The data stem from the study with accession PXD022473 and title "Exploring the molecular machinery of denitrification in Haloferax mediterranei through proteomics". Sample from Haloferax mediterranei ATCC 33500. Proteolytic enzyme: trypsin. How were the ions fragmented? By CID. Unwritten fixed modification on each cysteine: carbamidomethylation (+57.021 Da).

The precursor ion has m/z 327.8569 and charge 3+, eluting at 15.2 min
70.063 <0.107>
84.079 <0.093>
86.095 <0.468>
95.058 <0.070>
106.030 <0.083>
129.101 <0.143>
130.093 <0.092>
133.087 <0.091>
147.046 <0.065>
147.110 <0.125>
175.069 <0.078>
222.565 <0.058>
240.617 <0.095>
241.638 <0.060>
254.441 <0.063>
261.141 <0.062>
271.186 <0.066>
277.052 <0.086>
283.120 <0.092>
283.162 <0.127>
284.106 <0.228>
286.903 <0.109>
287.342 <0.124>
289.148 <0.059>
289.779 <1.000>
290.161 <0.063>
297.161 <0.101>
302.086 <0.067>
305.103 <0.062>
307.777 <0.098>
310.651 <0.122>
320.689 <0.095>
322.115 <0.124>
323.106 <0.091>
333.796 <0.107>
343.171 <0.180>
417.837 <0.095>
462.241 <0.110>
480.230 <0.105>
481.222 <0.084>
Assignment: RADHLLEK
ID confidence: strong, 95%
Alternatives: none found
Mods: none | Formula: C42H72N14O13 | Calculated mass: 980.5403 Da | Precursor error: +8.7 ppm | Share of listed intensity explained: 25% | Bond coverage: 4 of 7 | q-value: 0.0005 | Source protein: Uncharacterized protein (HFX_1292, I3R444) | Protein's organism: Haloferax mediterranei | Measured neutral mass: 980.549 Da | Order not shown by the fragments: R1-D3, L6-E7
Interpreted peaks: imm. K-NH3 = 84.079, imm. L/I = 86.095, y1-H2O = 129.101, y1 = 147.110, b4^2 = 240.617, b5^2 = 297.161, b3 = 343.171, b4 = 480.230